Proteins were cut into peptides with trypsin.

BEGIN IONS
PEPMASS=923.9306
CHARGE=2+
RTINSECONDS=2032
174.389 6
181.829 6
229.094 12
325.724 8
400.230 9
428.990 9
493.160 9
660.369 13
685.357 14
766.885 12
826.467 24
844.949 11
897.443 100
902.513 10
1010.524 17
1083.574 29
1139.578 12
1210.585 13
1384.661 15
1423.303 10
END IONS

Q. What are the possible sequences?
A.
1. NNSFSSAEIPDVADQPR [high, 99%]

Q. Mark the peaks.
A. {"y(3)": 400.230, "y(6)": 685.357, "y(8)": 897.443, "y(9)": 1010.524, "y(10)": 1139.578, "y(11)": 1210.585, "y(13)": 1384.661, "b(2)": 229.094}

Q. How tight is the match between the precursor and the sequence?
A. The expected m/z is 923.9319, making the error -1.4 ppm.